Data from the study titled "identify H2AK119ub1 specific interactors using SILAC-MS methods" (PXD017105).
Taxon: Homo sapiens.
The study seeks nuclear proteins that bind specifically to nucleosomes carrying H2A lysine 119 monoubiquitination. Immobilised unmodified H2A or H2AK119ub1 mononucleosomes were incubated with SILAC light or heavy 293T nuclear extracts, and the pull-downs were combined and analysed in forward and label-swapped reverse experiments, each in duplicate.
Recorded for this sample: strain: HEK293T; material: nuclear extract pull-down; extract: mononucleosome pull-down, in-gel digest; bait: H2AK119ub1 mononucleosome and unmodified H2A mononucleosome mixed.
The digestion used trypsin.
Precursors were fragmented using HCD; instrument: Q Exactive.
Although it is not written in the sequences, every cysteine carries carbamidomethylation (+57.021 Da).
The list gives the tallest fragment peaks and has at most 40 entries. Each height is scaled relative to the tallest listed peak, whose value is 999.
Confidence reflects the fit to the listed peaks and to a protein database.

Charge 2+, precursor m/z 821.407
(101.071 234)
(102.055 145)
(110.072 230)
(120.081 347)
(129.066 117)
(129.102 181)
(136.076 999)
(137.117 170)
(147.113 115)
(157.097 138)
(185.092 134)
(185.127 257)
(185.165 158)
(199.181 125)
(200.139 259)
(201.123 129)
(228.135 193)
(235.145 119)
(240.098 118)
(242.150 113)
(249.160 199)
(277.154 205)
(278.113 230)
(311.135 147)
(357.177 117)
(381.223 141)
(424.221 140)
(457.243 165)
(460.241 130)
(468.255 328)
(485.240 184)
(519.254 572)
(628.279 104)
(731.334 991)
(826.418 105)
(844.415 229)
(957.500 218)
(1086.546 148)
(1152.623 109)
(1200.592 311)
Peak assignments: 185.13 = y1, 519.25 = y4, 731.33 = y6, 844.42 = y7, 957.50 = y8, 1086.55 = y9, 1200.59 = y10, 311.14 = b4-H2O, 424.22 = b5-H2O, 157.10 = internal PS-CO, 185.09 = internal PS, 200.14 = internal LN-CO, 201.12 = internal SL, 228.14 = internal LN, 278.11 = internal YN, 357.18 = internal LNE, 102.06 = Imm-E, 136.08 = Imm-Y
Interpretation: SGPSLNELIPDGYNR(+10)
Match confidence: 99%
Elemental formula: C64[13C]6H110N16[15N]4O25; Monoisotopic mass: 1640.8034 Da; Matched intensity: 59%; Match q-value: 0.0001; Protein: Protein ELYS (AHCTF1, Q8WYP5); Protein's organism: Homo sapiens; Precursor neutral mass: 1640.799 Da